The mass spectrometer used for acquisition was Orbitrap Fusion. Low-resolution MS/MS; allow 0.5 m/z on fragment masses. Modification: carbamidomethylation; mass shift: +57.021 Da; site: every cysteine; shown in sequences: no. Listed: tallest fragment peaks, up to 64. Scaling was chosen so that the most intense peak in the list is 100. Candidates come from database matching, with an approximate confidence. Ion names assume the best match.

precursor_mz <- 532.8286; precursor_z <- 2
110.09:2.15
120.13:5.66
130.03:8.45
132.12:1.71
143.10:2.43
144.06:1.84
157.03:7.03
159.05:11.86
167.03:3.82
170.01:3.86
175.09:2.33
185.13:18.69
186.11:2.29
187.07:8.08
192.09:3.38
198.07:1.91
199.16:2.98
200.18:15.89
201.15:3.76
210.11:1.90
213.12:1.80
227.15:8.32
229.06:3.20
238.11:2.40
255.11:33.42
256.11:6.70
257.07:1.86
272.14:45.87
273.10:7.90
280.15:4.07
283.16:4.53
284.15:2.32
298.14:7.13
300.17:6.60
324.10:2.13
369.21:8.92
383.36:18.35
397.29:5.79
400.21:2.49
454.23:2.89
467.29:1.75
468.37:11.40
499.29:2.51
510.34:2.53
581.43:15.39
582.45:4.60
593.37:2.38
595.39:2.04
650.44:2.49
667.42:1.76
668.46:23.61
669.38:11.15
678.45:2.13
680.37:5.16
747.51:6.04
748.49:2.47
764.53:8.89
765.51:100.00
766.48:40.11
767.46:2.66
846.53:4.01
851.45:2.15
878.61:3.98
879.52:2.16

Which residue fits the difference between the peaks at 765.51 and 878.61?
gap=113.10; residue=leucine or isoleucine (L/I); residue mass=113.08

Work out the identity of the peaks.
y1 at 185.13, y4 at 468.37, y5 at 581.43, y6 at 668.46, y7 at 765.51, y7(2+) at 383.36, y8 at 878.61, b2 at 300.17, b3 at 397.29, y2-H2O at 238.11, y6-H2O at 650.44, y7-H2O at 747.51, b6-H2O at 678.45, a2 at 272.14, a3 or y3 at 369.21, y5 13C at 582.45, y6 13C at 669.38, y7 13C at 766.48, y8 13C at 879.52

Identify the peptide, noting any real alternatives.
* WLPSLVLAR(+10) | 0.99

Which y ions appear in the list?
y1, y4, y5, y6, y7 and y8.

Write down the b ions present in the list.
b2 and b3.

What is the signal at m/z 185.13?
The peak at m/z 185.13 is y1: the last residue (R), charge 1+.

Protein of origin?
Equilibrative nucleoside transporter 1 (SLC29A1, Q99808), residues 360 to 368.